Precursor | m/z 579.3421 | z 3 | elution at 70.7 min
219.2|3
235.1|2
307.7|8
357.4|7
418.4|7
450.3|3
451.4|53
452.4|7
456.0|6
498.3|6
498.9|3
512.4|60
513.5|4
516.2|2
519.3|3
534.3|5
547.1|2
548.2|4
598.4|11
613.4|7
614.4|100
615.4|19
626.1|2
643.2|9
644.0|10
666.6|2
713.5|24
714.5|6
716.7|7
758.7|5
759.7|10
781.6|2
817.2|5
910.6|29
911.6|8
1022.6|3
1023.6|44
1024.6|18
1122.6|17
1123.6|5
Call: [iTRAQ8plex]-LTFDEIVYK[iTRAQ8plex] (prob. 99%)
Modified residues: an iTRAQ 8-plex tag on the N-terminus and an iTRAQ 8-plex tag on K9
Monoisotopic mass: 1735.0017 Da
Matched intensity: 82%
Measured neutral mass: 1735.004 Da
Residues whose order the peaks leave open: none
Matched peaks:
307.7,y2^2
357.4,y3^2
418.4,b1
451.4,y1
452.4,y1+i
456.0,b5^2
512.4,b6^2
519.3,b2
614.4,y2
615.4,y2+i
643.2,b8^2
666.6,b3
713.5,y3
714.5,y3+i
781.6,b4
910.6,b5
911.6,b5+i
1023.6,b6
1024.6,b6+i
1122.6,b7
1123.6,b7+i

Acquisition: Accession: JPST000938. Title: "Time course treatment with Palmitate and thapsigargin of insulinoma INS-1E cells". The biological material was derived from Rattus rattus. Experimental condition: material: INS-1E insulinoma cells; strain: INS-1E. Proteolysis was carried out with trypsin. Fragmentation by CID; spectra measured on LTQ Orbitrap Velos. The fragment scans are low resolution (about ±0.5 m/z).